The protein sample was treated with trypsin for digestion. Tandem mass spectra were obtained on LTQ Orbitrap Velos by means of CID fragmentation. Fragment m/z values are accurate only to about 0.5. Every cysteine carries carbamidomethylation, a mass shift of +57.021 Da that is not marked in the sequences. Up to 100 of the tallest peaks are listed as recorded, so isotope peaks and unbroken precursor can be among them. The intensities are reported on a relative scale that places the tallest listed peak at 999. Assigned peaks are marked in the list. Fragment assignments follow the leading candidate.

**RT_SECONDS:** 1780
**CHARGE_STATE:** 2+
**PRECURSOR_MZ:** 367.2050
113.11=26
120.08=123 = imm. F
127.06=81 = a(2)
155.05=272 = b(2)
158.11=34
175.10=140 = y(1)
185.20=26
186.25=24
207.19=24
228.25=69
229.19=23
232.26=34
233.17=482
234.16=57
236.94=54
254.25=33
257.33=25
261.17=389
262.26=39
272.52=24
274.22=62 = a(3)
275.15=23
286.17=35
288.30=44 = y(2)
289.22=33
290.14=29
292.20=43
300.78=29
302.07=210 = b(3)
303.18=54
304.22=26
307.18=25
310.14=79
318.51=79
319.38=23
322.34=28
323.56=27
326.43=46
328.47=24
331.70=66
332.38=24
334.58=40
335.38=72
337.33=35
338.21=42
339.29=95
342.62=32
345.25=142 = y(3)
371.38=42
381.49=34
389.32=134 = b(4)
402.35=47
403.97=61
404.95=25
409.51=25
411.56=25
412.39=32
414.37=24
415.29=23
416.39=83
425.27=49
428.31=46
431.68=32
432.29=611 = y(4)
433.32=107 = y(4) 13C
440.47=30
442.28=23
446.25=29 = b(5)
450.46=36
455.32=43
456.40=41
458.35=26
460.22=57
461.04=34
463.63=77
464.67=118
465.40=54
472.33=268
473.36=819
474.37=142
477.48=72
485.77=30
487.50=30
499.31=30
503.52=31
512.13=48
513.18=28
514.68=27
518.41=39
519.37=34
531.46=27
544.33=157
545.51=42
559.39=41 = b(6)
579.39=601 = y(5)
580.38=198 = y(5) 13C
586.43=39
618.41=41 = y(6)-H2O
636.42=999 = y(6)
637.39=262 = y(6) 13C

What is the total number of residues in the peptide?
Length: 7 residues.

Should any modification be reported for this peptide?
None.

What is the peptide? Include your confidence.
PGFSGIR
ID confidence: very high, 99%

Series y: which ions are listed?
y1, y2, y3, y4, y5 and y6.

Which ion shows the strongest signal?
At m/z 636.42 the ion is y(6), which denotes the last 6 residues (GFSGIR), charge 1+.

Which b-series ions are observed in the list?
b2, b3, b4, b5 and b6.